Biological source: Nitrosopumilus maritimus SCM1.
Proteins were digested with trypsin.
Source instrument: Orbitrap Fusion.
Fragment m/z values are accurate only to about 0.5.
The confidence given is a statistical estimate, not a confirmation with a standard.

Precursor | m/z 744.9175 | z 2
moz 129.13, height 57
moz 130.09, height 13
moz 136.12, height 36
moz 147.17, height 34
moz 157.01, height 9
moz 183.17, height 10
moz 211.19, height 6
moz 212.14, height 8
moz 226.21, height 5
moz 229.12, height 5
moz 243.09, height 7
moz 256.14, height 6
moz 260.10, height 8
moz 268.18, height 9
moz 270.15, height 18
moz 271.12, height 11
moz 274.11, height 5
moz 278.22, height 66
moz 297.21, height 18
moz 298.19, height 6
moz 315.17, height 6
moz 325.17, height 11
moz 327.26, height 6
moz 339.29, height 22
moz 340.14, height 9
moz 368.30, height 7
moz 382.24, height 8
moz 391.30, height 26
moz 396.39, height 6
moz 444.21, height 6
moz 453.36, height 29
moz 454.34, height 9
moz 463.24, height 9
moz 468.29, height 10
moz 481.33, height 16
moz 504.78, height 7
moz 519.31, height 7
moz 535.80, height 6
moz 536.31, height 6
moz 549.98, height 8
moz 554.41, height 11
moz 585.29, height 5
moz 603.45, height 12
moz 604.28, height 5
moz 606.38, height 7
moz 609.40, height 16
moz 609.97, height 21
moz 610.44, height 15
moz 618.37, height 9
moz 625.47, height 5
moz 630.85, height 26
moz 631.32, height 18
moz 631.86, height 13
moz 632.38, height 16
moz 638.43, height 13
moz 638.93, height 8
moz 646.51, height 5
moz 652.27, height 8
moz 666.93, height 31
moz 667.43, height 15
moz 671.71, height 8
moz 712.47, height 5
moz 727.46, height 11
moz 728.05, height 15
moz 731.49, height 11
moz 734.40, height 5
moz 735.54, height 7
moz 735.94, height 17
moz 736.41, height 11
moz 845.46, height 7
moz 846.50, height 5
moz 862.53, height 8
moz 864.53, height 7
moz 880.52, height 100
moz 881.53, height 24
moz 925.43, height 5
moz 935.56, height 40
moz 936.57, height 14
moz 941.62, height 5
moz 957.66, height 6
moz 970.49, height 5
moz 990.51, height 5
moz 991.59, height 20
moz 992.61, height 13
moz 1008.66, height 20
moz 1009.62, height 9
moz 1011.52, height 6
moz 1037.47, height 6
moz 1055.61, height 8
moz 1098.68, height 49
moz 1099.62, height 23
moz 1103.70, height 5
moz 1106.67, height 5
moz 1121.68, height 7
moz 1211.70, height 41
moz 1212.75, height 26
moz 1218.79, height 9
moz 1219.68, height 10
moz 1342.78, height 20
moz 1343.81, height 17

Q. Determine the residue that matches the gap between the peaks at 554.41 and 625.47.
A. The spacing of 71.06 matches alanine (A), whose residue mass is 71.04.

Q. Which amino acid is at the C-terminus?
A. It is lysine (K).

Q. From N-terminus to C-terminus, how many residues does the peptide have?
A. A total of 15 residues.

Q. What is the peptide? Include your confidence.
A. GVGGPIKPASAYLMK (99%)

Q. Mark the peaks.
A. a2 129.13, Imm-Y 136.12, y1 147.17, b2 157.01, y2-18 260.10, y2 278.22, b5 368.30, y3 391.30, a6 453.36, b6-18 463.24, b11^2 468.29, b6 481.33, y4-18 536.31, b12^2 549.98, y4 554.41, b7 609.40, y11^2 609.97, y5 625.47, y12^2 638.43, y13^2 666.93, y6 712.47, precursor-18^2 735.94, y8-18 862.53, b10 864.53, y8 880.52, y8+i 881.53, b11 935.56, b11+i 936.57, y9-18 990.51, y9-17 991.59, y9-17+i 992.61, y9 1008.66, y9+i 1009.62, b12 1098.68, b12+i 1099.62, y10-18 1103.70, y10 1121.68, b13 1211.70, b13+i 1212.75, y11 1218.79, b14 1342.78, b14+i 1343.81

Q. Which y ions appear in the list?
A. y1, y2, y3, y4, y5, y6, y8, y9, y10, y11, y12 and y13.

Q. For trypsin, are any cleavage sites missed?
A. Zero missed sites.